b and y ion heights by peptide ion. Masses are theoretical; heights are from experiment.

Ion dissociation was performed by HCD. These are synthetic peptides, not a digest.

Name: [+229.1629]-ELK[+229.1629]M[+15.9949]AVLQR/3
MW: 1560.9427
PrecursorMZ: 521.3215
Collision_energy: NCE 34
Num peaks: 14
175.119 999 y1
303.178 49 y2
359.213 244 b1
415.281 268 b3++
416.262 85 y3
472.297 183 b2
488.799 171 b4++
524.317 366 b5++
545.834 37 y7++
573.852 500 b6++
586.367 158 y5
602.376 110 y8++
630.393 329 b7++
694.423 207 b8++

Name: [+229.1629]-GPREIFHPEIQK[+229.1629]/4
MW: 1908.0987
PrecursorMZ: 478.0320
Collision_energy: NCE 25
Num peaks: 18
252.671 20 y2++
309.213 40 y3++
356.205 30 b7+++
376.276 140 y1
414.247 10 y8+++
422.260 639 y5++
431.570 440 b9+++
465.274 60 b6++
469.264 130 b10+++
504.334 270 y2
511.951 40 b11+++
533.803 999 b7++
617.418 290 y3
646.851 120 b9++
703.393 30 b10++
746.461 50 y4
843.514 10 y5
929.541 50 b6

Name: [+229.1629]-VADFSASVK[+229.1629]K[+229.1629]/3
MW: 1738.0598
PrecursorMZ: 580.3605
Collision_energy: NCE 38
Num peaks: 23
329.239 500 b1
367.270 100 y2++
376.276 619 y1
400.276 220 b2
416.805 150 y3++
460.321 180 y4++
495.839 150 y5++
515.303 909 b3
539.355 350 y6++
612.889 999 y7++
662.371 170 b4
670.403 250 y8++
682.403 130 b9++
705.922 719 y9++
733.534 150 y2
749.403 150 b5
820.440 100 b6
832.602 60 y3
907.472 80 b7
919.634 130 y4
990.671 50 y5
1006.541 30 b8
1077.703 70 y6

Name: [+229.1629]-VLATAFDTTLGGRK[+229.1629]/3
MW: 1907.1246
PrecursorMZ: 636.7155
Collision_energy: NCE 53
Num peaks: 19
323.714 20 y4++
329.239 999 b1
376.276 440 y1
380.256 20 y5++
430.779 10 y6++
442.323 579 b2
481.303 50 y7++
513.360 440 b3
532.377 10 y2
614.407 320 b4
646.420 40 y4
685.445 170 b5
759.504 20 y5
832.513 20 b6
860.552 20 y6
947.540 40 b7
961.599 40 y7
1076.626 10 y8
1223.695 20 y9

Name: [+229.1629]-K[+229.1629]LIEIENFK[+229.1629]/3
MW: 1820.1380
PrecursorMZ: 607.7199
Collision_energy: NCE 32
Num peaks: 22
294.218 100 b1++
350.760 270 b2++
376.276 280 y1
407.302 519 b3++
471.823 999 b4++
523.344 240 y2
528.365 519 b5++
587.428 20 b1
592.886 759 b6++
637.387 460 y3
649.908 320 b7++
700.512 30 b2
723.442 110 b8++
766.430 360 y4
813.596 40 b3
879.514 210 y5
942.639 70 b4
1008.556 190 y6
1055.723 40 b5
1121.640 60 y7
1184.766 30 b6
1234.724 30 y8

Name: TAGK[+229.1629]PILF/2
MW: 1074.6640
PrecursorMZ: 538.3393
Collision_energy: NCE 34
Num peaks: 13
166.086 70 y1
173.092 140 b2
230.114 30 b3
279.170 330 y2
294.189 130 b4++
342.716 150 b5++
399.258 220 b6++
455.800 210 b7++
489.307 170 y4
587.371 999 b4
684.424 40 b5
797.508 180 b6
903.586 160 y6

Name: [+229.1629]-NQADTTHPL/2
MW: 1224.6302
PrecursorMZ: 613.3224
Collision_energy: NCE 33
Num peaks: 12
229.155 999 y2
344.213 20 b1
366.214 80 y3
472.272 50 b2
499.249 240 b7++
543.309 50 b3
547.775 30 b8++
568.309 40 y5
658.336 210 b4
759.383 140 b5
860.431 589 b6
997.490 290 b7